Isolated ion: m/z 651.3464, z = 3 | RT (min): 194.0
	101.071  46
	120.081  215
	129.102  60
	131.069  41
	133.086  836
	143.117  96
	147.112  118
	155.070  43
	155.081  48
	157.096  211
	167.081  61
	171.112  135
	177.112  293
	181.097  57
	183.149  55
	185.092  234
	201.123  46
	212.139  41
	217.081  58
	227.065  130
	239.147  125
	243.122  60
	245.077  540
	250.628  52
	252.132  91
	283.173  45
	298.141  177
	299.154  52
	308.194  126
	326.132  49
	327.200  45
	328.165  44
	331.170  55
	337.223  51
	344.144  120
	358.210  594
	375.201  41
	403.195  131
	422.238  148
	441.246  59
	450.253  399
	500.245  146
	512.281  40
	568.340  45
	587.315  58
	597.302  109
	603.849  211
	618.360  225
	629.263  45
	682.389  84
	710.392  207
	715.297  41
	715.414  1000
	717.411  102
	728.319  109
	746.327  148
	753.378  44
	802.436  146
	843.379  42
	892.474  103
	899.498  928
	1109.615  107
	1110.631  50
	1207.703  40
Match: EDVPTFGPPLPSPPVFQK - 99%
PTMs: none
Molecular formula: C93H138N20O26
Monoisotopic mass: 1951.0091 Da
Explained intensity: 66%
Bond coverage: 10 of 17
From protein: Rap1 GTPase-activating protein 2 (RAP1GAP2, Q684P5)
Position in protein: 407-424
Protein's organism: Homo sapiens
Observed mass: 1951.017 Da
Stretches of unproven order: E1-D2, P4-G7, P9-L10, P14-V15, F16-Q17
Assigned peaks: y6 = 715.414, y8 = 899.498, y6++ = 358.210, b2 = 245.077, y8++ = 450.253, internal PS = 185.092, y5 = 618.360, F immonium = 120.081, internal PS-CO = 157.096, y11++ = 603.849, b7 = 746.327, y3 = 422.238, internal PTFGP = 500.245, y7 = 802.436, internal PTFG = 403.195, b2-H2O = 227.065, internal PPL = 308.194, b3 = 344.144, y1 = 147.112, internal PTFGPP = 597.302, b7-H2O = 728.319, internal GPP = 252.132, internal PS-H2O = 167.081, y1-H2O = 129.102, y8-H2O++ = 441.246, a2 = 217.081, b3-H2O = 326.132, internal GP = 155.081, Q immonium = 101.071, b8 = 843.379, internal VFQ = 375.201

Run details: Organism(s): Homo sapiens. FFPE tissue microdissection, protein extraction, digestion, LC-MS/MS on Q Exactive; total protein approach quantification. Experimental condition: material: colorectal tissue, microdissected cells (FFPE); clinical group: adenoma. Digested with trypsin. Frag. method: HCD.